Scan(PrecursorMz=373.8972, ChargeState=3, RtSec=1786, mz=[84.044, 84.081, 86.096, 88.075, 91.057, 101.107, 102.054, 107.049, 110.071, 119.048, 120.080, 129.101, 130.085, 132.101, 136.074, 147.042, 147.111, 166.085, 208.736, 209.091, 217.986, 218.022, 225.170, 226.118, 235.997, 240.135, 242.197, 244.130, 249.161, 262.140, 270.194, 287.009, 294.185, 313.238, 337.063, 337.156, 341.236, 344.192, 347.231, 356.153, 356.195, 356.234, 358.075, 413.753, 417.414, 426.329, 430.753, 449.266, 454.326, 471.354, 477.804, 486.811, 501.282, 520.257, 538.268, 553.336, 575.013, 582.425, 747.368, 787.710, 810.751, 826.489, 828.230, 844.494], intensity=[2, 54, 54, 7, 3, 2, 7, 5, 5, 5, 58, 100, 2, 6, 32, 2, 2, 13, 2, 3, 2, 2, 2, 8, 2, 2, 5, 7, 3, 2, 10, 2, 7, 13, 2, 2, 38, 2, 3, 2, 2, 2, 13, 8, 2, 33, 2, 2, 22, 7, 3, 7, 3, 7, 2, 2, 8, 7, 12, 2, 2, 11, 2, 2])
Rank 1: RLALKEDKF - 0.99
Modified residues: none
Molecular formula: C51H86N14O14
Monoisotopic mass: 1118.6448 Da
Precursor mass error: +22.3 ppm
Share of listed intensity explained: 58%
Bonds covered: 7 of 8
Stretches of unproven order: R1-L2
Ions assigned: {"immonium E-H2O": 84.044, "immonium K-NH3": 84.081, "immonium L/I": 86.096, "immonium K": 101.107, "immonium E": 102.054, "immonium F": 120.080, "y1": 166.085, "a2": 242.197, "DK internal": 244.130, "b2": 270.194, "y2": 294.185, "a3": 313.238, "b3": 341.236, "b6-H2O(2+)": 347.231, "b6(2+)": 356.234, "b7(2+)": 413.753, "a4": 426.329, "b4": 454.326, "b8(2+)": 477.804, "KEDK internal": 501.282, "y4-H2O": 520.257, "y4": 538.268, "b5": 582.425, "b7": 826.489}

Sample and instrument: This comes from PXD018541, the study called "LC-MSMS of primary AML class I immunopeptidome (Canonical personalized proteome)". Taxon: Homo sapiens. Recorded for this sample: material: leukemic blasts; clinical group: acute myeloid leukemia; extract: MHC class I peptides. No digest: the peptides were measured without adding a protease. MS instrument: Q Exactive HF.